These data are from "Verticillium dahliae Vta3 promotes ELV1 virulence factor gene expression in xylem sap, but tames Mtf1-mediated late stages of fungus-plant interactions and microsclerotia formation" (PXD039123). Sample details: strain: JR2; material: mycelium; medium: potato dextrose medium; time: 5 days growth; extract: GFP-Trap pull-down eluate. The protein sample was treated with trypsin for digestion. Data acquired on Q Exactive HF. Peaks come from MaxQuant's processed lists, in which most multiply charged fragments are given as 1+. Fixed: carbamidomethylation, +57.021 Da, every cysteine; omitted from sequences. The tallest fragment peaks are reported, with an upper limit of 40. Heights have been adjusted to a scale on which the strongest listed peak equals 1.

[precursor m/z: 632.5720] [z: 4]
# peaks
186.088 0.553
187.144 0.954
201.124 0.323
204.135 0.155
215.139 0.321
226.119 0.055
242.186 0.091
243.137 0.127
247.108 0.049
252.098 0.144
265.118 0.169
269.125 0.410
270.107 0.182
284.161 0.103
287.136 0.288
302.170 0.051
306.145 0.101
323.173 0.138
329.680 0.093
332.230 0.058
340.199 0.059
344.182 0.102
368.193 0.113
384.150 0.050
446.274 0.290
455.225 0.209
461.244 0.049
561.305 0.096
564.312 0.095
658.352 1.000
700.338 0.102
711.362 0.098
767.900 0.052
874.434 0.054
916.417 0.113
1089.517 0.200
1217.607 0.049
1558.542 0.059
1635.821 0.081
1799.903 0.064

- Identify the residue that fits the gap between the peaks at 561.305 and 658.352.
  The gap amounts to 97.047; the matching residue is proline (P) at residue mass 97.053.

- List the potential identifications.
  GQTVTIEYTGFLKDTSQPDNKGK
Probability correct: 99%
Lower-ranked matches: none

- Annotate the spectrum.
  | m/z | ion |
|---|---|
| 186.088 | b2 |
| 187.144 | int(TI-CO) |
| 201.124 | int(TV) |
| 204.135 | y2 |
| 215.139 | int(TI) |
| 226.119 | int(QP) |
| 242.186 | int(LK) |
| 247.108 | int(YT-H2O) |
| 265.118 | int(YT) |
| 269.125 | b3-H2O |
| 270.107 | b3-NH3 |
| 284.161 | int(TVT-H2O) |
| 287.136 | b3 |
| 302.170 | int(TVT) |
| 306.145 | int(TGF) |
| 329.680 | y6 2+ |
| 332.230 | y3 |
| 344.182 | int(TIE) |
| 368.193 | b4-H2O |
| 446.274 | y4 |
| 455.225 | int(PDNK) |
| 561.305 | y5 |
| 658.352 | y6 |
| 711.362 | b7-H2O |
| 767.900 | y14 2+ |
| 874.434 | b8-H2O |
| 1089.517 | y10 |
| 1217.607 | y11 |
| 1635.821 | y15 |